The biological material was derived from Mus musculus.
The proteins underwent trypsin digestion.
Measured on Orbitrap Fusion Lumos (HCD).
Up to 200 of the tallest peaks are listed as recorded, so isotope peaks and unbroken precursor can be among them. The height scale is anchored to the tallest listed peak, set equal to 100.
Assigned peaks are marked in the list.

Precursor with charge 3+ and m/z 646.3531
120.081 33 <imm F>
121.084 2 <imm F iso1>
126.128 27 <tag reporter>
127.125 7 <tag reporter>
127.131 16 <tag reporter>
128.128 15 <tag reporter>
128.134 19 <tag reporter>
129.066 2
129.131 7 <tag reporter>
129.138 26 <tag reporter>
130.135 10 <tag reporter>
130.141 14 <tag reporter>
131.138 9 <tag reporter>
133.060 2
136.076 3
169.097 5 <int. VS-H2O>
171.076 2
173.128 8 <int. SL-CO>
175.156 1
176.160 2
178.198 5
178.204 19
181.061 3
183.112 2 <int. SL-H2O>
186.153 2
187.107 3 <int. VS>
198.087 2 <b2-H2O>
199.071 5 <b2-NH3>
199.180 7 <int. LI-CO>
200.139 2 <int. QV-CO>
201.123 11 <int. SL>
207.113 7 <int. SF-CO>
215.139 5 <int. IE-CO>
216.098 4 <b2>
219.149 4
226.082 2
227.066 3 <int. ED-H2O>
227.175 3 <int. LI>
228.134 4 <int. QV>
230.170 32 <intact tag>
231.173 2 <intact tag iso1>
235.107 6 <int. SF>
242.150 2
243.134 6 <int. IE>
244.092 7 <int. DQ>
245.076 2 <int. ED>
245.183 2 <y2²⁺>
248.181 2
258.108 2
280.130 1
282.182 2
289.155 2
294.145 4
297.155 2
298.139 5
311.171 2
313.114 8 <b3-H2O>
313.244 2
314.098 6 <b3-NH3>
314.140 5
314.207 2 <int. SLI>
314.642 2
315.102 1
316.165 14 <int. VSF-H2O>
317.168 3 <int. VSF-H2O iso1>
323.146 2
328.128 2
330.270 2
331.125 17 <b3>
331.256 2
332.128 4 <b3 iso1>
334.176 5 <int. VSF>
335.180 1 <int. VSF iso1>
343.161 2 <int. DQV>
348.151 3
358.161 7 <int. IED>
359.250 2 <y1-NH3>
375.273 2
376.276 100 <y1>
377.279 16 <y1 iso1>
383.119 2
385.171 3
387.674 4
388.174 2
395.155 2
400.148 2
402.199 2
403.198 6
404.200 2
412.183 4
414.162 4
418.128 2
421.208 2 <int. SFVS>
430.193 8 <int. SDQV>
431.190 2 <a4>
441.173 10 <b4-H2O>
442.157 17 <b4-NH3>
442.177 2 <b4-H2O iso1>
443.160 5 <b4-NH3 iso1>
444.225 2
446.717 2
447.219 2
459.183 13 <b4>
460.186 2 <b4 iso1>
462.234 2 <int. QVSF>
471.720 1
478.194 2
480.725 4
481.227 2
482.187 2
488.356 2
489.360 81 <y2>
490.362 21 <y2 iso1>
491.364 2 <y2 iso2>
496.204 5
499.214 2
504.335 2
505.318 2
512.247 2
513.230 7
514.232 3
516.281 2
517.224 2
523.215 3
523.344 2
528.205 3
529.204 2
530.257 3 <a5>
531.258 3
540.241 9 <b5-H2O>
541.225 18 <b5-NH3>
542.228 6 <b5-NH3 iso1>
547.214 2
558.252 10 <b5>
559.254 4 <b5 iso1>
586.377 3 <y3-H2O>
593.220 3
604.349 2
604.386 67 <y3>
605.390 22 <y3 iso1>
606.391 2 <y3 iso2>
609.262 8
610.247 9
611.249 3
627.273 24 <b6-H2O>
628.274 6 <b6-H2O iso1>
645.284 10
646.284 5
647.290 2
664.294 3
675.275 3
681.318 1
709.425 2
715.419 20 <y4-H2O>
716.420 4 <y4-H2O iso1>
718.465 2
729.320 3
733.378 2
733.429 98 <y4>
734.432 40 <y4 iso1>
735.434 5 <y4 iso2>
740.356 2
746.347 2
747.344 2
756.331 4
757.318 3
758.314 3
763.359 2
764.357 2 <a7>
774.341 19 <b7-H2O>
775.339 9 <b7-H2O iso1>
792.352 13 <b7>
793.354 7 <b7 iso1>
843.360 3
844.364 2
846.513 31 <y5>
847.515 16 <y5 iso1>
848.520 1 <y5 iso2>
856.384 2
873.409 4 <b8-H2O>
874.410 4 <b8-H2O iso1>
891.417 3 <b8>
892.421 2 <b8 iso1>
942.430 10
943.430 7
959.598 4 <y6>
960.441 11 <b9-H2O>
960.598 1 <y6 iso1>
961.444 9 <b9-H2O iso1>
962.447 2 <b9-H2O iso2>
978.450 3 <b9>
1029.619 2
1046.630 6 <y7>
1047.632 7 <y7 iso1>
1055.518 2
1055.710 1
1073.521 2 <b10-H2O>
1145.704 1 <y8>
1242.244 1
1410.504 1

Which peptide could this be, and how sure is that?
QSDQVSFVSLIEDLK[TMT6plex] - 0.99